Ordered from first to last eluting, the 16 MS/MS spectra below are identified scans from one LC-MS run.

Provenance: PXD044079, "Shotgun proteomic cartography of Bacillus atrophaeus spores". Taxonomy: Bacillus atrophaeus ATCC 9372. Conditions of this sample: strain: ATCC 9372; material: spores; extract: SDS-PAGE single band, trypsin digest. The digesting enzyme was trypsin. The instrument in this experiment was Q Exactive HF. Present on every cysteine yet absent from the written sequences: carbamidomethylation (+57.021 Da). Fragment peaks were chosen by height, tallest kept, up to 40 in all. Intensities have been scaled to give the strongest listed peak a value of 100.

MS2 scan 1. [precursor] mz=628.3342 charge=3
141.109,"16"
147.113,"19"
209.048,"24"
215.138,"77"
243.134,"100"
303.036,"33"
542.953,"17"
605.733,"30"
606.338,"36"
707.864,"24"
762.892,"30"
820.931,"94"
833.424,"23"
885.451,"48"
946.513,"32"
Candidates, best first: {"IEVQSDHKLTTQQVEK": 0.90}
Matched peaks:
147.11	y1
215.14	a2
243.13	b2
606.34	y10^2
762.89	y13-NH3^2
820.93	y14^2
833.42	y7
885.45	y15^2
946.51	y8

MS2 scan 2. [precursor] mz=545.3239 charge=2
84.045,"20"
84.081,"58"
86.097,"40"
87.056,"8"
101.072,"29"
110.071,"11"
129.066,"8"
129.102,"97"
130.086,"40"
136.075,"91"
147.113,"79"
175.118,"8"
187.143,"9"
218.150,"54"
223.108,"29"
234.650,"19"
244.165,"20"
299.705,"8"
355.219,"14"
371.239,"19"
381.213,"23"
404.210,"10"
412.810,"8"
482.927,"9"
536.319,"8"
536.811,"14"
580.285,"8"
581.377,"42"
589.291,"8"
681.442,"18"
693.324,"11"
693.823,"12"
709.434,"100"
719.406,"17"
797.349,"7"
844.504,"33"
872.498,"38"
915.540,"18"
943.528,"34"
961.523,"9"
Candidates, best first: {"RTLPLQYAK": 0.99}
Matched peaks:
84.05	immonium Q-NH3
84.08	immonium K-NH3
86.10	immonium L/I
101.07	immonium Q
129.10	y1-H2O
130.09	y1-NH3
136.08	immonium Y
147.11	y1
218.15	y2
234.65	b4^2
355.22	b6^2
371.24	b3
381.21	y3
536.32	parent-H2O^2
536.81	parent-NH3^2
581.38	b5
681.44	a6
709.43	b6
719.41	y6
844.50	a7
872.50	b7
915.54	a8
943.53	b8

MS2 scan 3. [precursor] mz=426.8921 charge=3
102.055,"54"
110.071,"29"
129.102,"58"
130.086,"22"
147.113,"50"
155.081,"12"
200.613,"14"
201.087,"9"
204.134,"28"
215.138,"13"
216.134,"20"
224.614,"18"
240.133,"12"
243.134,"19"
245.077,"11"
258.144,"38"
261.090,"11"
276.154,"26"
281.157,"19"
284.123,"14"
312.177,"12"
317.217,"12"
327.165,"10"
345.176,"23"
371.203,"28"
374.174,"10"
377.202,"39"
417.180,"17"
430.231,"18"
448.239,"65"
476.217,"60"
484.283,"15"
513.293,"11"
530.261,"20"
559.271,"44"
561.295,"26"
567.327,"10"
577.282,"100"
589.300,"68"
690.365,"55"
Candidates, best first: {"SKEMILEATEK": 0.99}
Matched peaks:
102.06	immonium E
129.10	y1-H2O
130.09	y1-NH3
147.11	y1
201.09	internal EA
215.14	internal LE-CO
216.13	b2
243.13	internal LE
258.14	y2-H2O
261.09	internal EM
276.15	y2
327.17	b3-H2O
345.18	b3
374.17	internal EMI
377.20	y3
430.23	y4-H2O
448.24	y4
476.22	b4
559.27	y5-H2O
577.28	y5
589.30	b5
690.37	y6

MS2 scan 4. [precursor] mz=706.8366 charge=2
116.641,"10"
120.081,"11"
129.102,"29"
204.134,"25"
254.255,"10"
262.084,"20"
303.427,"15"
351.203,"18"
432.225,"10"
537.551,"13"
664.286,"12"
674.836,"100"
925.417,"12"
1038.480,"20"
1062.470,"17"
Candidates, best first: {"GGM[+15.9949]ILCREEFGK": 0.90}
Matched peaks:
120.08	immonium F
129.10	y1-H2O
204.13	y2
262.08	b3
351.20	y3
674.84	parent-CH4SO^2
925.42	y7
1062.47	b9

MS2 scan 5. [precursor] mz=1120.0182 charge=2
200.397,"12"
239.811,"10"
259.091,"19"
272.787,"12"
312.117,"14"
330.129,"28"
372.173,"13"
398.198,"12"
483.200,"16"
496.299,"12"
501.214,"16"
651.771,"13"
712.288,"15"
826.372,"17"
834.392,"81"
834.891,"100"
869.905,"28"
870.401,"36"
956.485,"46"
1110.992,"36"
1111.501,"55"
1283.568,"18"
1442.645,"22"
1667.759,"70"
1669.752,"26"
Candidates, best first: {"ELEEAPQGGQEDYRQYQAK": 0.90}
Matched peaks:
259.09	internal EE
312.12	internal EEA-H2O
330.13	internal EEA
372.17	b3
483.20	b4-H2O
501.21	b4
834.39	y14^2
834.89	y14^2 M+1
869.91	y15^2
870.40	y15^2 M+1
956.49	y7
1110.99	parent-H2O^2
1111.50	parent-NH3^2
1442.65	y12
1667.76	y14

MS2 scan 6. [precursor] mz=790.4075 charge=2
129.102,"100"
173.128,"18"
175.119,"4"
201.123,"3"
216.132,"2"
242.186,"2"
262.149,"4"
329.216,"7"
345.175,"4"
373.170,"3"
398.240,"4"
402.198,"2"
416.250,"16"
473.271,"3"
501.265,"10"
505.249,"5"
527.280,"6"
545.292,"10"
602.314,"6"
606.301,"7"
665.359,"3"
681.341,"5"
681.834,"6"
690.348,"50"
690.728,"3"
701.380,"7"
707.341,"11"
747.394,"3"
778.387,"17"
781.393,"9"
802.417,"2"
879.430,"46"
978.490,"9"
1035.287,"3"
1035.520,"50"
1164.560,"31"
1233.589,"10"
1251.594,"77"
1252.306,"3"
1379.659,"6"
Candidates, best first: {"SLKSEGVTATTGWSR": 0.99}
Matched peaks:
173.13	a2
175.12	y1
201.12	b2
216.13	internal KS
242.19	internal LK
262.15	y2
329.22	b3
345.18	internal KSE
373.17	internal SEGV
398.24	b4-H2O
402.20	internal KSEG
416.25	b4
505.25	y4
527.28	b5-H2O
545.29	b5
602.31	b6
606.30	y5
681.34	y13-H2O^2
681.83	y13-NH3^2
690.35	y13^2
701.38	b7
707.34	y6
778.39	y7
781.39	parent-H2O^2
802.42	b8
879.43	y8
978.49	y9
1035.52	y10
1164.56	y11
1233.59	y12-H2O
1251.59	y12

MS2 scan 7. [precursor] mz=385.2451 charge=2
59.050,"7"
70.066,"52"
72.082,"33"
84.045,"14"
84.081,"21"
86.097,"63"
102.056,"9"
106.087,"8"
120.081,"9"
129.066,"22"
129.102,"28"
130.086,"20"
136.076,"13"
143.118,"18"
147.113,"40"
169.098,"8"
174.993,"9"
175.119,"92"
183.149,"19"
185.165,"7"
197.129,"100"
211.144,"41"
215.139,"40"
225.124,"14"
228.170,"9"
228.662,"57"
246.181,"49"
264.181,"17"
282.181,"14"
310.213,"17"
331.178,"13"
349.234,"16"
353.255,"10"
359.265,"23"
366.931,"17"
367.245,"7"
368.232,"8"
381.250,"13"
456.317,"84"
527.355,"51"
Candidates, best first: {"EIAPLVK": 0.99}
Matched peaks:
70.07	immonium P
72.08	immonium V
84.05	immonium E-H2O
84.08	immonium K-NH3
86.10	immonium L/I
102.06	a1
129.10	y1-H2O
130.09	y1-NH3
147.11	y1
169.10	internal AP
183.15	internal PL-CO
211.14	internal PL
215.14	a2
225.12	b2-H2O
228.17	y2-H2O
228.66	y4^2
246.18	y2
264.18	y5^2
282.18	internal IAP
310.21	internal PLV
359.27	y3
381.25	internal APLV
456.32	y4
527.36	y5

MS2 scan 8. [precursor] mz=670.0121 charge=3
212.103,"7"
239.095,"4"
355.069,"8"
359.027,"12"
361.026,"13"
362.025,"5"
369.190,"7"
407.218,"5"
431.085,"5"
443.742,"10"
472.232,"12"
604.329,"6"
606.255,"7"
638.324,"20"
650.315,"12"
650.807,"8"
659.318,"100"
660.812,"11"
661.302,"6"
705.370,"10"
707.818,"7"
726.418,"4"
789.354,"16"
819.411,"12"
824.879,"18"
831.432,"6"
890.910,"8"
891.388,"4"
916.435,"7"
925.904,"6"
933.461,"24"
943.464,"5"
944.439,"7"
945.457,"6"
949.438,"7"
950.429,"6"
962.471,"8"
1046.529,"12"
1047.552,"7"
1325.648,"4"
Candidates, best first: {"LKNINM[+15.9949]TMINNTNTELK": 0.85, "another sequence or form": 0.15}
Matched peaks:
407.22	b7-H2O^2
604.33	y5
705.37	y6
819.41	y7
831.43	b7
916.44	y8-NH3
933.46	y8
945.46	b8-NH3
962.47	b8
1046.53	y9

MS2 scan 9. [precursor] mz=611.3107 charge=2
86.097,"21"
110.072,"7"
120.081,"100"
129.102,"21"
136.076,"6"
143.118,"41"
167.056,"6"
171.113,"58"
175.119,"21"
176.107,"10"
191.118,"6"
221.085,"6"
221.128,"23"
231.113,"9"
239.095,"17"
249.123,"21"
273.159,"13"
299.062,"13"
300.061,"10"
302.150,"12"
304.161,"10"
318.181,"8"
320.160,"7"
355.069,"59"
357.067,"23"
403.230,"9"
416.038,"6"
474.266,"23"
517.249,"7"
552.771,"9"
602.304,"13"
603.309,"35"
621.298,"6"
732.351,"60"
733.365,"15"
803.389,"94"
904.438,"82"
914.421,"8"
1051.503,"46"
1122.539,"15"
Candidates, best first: {"VAFTAEEAVER": 0.99}
Matched peaks:
120.08	immonium F
143.12	a2
171.11	b2
175.12	y1
221.13	internal FT-CO
231.11	internal FT-H2O
249.12	internal FT
302.15	internal AFT-H2O
304.16	y2
318.18	b3
320.16	internal AFT
403.23	y3
474.27	y4
517.25	y9-H2O^2
552.77	y10-H2O^2
602.30	parent-H2O^2
603.31	y5
732.35	y6
803.39	y7
904.44	y8
1051.50	y9
1122.54	y10

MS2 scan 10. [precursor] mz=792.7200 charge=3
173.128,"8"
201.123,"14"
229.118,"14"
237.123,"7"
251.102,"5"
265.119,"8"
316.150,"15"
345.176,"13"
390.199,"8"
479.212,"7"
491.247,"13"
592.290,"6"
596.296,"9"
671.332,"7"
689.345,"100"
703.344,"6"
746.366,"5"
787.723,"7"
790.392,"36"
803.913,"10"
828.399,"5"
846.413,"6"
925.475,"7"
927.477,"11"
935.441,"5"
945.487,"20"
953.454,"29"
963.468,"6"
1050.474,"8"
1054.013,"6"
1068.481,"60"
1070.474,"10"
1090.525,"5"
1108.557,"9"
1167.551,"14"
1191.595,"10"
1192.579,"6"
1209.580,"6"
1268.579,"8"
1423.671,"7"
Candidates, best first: {"IDSAEKTTVYTVDYTPTTGGEK": 0.99}
Matched peaks:
201.12	a2
229.12	b2
237.12	y5-H2O^2
265.12	internal YT
316.15	b3
345.18	y7^2
390.20	y4
479.21	internal YTVD
491.25	y5
592.29	y6
596.30	b11-H2O^2
671.33	y7-H2O
689.35	y7
703.34	b13-H2O^2
790.39	y8
846.41	b8
927.48	b9-H2O
935.44	y9-H2O
945.49	b9
953.45	y9
1050.47	y10-H2O
1068.48	y10
1108.56	b10
1167.55	y11
1191.60	b11-H2O
1192.58	b11-NH3

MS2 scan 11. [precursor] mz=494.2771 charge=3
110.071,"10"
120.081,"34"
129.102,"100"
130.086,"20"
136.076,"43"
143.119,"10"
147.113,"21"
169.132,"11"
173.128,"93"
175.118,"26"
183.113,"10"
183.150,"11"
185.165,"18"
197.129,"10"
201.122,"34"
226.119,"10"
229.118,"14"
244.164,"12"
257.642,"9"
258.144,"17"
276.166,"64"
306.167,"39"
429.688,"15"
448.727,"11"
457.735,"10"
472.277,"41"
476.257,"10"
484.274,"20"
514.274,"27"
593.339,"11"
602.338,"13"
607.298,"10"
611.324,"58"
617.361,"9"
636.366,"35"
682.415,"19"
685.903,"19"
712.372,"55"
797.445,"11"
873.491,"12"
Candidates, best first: {"ILEGTVASVPPQGGR": 0.90}
Matched peaks:
175.12	y1
257.64	y5^2
306.17	y6^2
484.27	y10^2
514.27	y5
611.32	y6

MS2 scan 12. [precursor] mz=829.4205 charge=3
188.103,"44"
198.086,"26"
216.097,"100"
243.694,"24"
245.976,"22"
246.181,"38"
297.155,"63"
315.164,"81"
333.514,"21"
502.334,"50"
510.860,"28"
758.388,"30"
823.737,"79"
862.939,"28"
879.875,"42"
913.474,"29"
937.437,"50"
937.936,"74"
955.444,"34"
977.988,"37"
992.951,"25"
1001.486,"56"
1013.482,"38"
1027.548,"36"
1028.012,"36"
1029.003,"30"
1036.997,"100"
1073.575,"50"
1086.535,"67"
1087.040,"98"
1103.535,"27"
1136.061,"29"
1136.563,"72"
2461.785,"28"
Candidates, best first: {"NTVVAKFEEEEHDDDIIKQVK": 0.90}
Matched peaks:
188.10	a2
198.09	b2-H2O
216.10	b2
246.18	y2
297.16	b3-H2O
315.16	b3
502.33	y4
823.74	parent-NH3^3
879.88	b15^2
937.44	y15^2
937.94	y15^2 M+1
992.95	b17^2
1001.49	y16^2
1028.01	y17-H2O^2
1037.00	y17^2
1073.58	y9
1086.54	y18^2
1087.04	y18^2 M+1
1136.06	y19^2
1136.56	y19^2 M+1

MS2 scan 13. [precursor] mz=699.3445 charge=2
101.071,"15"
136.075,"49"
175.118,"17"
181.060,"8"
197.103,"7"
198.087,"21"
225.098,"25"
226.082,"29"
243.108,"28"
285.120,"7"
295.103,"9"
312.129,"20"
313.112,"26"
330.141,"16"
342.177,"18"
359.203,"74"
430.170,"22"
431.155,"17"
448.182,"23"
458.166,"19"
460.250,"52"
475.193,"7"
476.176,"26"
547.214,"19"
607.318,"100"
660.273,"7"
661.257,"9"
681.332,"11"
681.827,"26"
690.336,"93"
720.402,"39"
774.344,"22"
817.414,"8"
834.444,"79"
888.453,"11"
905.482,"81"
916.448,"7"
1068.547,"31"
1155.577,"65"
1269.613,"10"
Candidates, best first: {"QNSYANIFTPSR": 0.99}
Matched peaks:
101.07	a1
136.08	immonium Y
175.12	y1
225.10	b2-H2O
226.08	b2-NH3
243.11	b2
312.13	b3-H2O
313.11	b3-NH3
330.14	b3
342.18	y3-NH3
359.20	y3
460.25	y4
475.19	b4-H2O
476.18	b4-NH3
547.21	b5-NH3
607.32	y5
660.27	b6-H2O
661.26	b6-NH3
690.34	parent-H2O^2
720.40	y6
774.34	b7-NH3
817.41	y7-NH3
834.44	y7
888.45	y8-NH3
905.48	y8
1068.55	y9
1155.58	y10
1269.61	y11

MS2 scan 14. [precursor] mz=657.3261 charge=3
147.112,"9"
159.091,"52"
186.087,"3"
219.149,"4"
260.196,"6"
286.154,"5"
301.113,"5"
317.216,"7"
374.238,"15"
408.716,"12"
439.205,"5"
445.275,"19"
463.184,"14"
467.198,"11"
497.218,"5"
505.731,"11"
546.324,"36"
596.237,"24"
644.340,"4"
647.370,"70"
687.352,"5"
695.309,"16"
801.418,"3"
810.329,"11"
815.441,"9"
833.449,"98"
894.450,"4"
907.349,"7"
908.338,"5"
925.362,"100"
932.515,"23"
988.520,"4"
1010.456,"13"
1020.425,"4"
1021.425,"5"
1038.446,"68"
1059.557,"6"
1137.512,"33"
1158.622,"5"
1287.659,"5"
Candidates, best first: {"SGNAHEVDDIVWTTAGGIK": 0.99}
Matched peaks:
147.11	y1
159.09	immonium W
186.09	internal NA
260.20	y2
286.15	internal VW
317.22	y3
374.24	y4
408.72	y8-NH3^2
439.21	a5
445.28	y5
463.18	b9^2
467.20	b5
546.32	y6
596.24	b6
647.37	y7
695.31	b7
810.33	b8
815.44	y8-H2O
833.45	y8
907.35	b9-H2O
908.34	b9-NH3
925.36	b9
932.52	y9
1010.46	a10
1020.43	b10-H2O
1021.43	b10-NH3
1038.45	b10
1137.51	b11

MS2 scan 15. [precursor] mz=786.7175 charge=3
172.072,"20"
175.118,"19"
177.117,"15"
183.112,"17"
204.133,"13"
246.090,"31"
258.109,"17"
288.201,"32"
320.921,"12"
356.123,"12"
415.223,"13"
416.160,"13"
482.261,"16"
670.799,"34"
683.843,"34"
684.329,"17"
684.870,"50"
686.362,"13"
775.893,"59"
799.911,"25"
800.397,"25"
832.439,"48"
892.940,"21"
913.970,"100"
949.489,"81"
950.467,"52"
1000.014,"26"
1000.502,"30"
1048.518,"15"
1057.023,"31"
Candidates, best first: {"MNNTAYIALGSNIGDRESYLR": 0.90}
Matched peaks:
175.12	y1
246.09	b2
288.20	y2
683.84	y12^2
775.89	y14^2
832.44	y15^2
913.97	y16^2
949.49	y17^2
1000.01	y18^2
1048.52	y19-NH3^2
1057.02	y19^2

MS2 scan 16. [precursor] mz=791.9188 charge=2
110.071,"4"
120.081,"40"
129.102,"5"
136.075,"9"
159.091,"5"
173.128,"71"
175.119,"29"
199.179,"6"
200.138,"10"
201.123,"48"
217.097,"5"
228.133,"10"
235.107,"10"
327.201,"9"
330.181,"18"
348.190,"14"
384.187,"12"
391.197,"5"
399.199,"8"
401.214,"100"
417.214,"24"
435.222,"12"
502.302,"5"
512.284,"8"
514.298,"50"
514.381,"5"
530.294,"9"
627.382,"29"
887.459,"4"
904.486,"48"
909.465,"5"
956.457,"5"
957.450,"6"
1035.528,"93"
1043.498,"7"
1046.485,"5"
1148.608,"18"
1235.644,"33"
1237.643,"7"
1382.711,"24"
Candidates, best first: {"SIFSIMNYLLPER": 0.99}
Matched peaks:
120.08	immonium F
136.08	immonium Y
173.13	a2
175.12	y1
201.12	b2
217.10	internal FS-H2O
235.11	internal FS
330.18	b3-H2O
348.19	b3
384.19	y3-NH3
391.20	internal NYL
401.21	y3
417.21	b4-H2O
435.22	b4
514.30	y4
530.29	b5-H2O
627.38	y5
887.46	y7-NH3
904.49	y7
956.46	b8
1035.53	y8
1148.61	y9
1235.64	y10
1382.71	y11